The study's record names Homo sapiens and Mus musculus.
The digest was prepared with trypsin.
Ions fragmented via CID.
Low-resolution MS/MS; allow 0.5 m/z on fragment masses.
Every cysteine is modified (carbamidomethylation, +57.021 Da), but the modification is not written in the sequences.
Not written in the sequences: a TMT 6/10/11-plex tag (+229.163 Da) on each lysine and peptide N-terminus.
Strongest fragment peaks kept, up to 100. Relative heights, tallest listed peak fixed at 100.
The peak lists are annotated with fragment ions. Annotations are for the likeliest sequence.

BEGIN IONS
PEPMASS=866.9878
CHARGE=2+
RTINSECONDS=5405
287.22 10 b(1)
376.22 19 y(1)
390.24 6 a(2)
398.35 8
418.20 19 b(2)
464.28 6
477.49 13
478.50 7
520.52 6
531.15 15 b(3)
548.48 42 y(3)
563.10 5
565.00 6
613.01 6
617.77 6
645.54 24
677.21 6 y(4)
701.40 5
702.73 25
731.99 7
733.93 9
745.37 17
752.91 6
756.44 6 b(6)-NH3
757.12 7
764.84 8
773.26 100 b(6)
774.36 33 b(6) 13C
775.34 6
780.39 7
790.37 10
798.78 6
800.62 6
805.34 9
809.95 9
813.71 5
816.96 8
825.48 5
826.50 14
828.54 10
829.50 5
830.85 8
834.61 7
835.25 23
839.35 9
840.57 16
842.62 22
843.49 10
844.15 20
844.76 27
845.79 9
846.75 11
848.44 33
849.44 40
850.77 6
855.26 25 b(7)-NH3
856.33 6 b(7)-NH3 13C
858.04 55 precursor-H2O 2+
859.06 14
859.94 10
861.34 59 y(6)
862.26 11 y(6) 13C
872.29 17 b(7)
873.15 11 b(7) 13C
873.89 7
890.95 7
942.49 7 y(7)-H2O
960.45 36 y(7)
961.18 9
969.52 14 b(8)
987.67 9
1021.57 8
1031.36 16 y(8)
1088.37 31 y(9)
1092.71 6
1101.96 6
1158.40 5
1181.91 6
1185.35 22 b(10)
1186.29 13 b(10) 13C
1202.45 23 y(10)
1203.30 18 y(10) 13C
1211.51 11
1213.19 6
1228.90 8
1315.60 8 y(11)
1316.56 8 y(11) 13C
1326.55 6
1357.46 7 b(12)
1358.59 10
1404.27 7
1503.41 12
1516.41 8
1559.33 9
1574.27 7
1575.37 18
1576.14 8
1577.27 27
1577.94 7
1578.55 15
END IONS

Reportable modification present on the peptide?
The answer is no.

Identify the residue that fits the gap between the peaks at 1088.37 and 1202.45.
The spacing comes out at 114.08. That corresponds to asparagine (N), residue mass 114.04.

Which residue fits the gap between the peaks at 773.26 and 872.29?
Peak-to-peak difference 99.03; matches valine (V), residue mass 99.07.

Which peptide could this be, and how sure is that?
GMLNGAVPSEATK (confidence 99%)